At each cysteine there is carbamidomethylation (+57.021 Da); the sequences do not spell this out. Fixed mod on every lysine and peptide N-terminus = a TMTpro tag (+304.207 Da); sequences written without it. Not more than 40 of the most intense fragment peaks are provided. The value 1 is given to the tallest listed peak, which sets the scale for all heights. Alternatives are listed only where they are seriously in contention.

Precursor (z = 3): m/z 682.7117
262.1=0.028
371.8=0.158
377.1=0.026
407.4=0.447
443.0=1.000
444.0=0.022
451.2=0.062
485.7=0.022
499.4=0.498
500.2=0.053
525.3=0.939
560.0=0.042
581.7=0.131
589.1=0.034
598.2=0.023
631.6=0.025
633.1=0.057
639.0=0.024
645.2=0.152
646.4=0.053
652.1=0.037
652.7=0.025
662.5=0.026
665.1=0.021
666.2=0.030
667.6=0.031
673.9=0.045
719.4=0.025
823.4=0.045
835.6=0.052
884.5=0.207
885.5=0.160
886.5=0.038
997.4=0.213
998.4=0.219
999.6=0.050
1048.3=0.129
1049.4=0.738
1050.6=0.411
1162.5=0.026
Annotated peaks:
- 443.0: b(6)(2+)
- 525.3: y(9)(2+)
- 1049.4: y(9)
- 499.4: b(7)(2+)
- 407.4: b(5)(2+)
- 1050.6: y(9) isotope
- 997.4: b(7)
- 884.5: b(6)
- 371.8: b(4)(2+)
- 645.2: b(3)
- 581.7: y(10)(2+)
- 646.4: b(3) isotope
- 835.6: b(13)(2+)
- 823.4: y(7)
- 262.1: y(2)
- 1162.5: y(10)
- 377.1: y(3)
- 652.7: y(12)(2+)
Peptide matches:
1. ILNPAAIPEGQ[+0.9840]FIDSR, probable
Formula: C86[13C]7H149N21[15N]2O28
Monoisotopic mass: 2045.1118 Da
Matched intensity: 81%
From protein: Myosin-7 (MYH7, P12883)
Residues: 724-739
Organism: Homo sapiens
Measured neutral mass: 2045.113 Da
Order not shown by the fragments: I1-N3, P8-E9, G10-I13, S15-R16

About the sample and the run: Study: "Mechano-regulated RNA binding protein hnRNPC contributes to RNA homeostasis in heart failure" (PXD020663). Material from Homo sapiens was analysed. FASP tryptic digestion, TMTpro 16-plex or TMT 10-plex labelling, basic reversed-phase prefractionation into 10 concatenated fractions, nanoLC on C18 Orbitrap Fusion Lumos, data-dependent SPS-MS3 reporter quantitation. The sample was digested using trypsin. Instrument: Orbitrap Fusion Lumos (fragmentation by CID). The fragment scans are low resolution (about ±0.5 m/z).